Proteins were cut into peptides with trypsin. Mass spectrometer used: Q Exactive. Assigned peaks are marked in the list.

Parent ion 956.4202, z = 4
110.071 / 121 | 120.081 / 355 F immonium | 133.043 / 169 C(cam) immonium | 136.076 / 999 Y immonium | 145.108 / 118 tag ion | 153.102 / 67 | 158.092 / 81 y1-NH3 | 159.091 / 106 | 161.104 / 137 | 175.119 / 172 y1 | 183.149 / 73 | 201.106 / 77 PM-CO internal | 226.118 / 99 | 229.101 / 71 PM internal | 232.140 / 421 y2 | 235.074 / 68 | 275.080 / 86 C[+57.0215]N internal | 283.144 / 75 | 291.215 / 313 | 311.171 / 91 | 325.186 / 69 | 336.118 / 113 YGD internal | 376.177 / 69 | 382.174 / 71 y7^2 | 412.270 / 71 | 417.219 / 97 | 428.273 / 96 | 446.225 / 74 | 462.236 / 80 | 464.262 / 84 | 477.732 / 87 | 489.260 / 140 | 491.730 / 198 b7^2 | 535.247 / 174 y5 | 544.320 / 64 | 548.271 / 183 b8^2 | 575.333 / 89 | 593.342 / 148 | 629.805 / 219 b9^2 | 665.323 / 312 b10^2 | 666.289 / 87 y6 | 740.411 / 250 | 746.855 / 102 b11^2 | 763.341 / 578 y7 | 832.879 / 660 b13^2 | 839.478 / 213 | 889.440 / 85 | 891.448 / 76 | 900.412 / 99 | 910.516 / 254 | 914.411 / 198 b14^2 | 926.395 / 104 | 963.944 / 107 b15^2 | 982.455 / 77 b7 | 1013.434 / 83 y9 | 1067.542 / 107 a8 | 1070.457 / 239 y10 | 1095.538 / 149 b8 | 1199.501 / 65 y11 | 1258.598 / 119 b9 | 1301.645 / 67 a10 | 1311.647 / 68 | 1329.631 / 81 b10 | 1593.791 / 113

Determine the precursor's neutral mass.
Neutral mass: 3821.652 Da; formula: (m/z − 1.00728) × 4.

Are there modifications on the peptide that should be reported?
Yes, specifically an iTRAQ 4-plex tag on the N-terminus, carbamidomethylation on C7 and carbamidomethylation on C19.

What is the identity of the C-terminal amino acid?
Arginine, R.

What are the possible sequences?
[+144.1021]-RDFTGTC[+57.0215]IYAYGDYVFYIC[+57.0215]NEGSYPMSTDGR
Match confidence: almost certain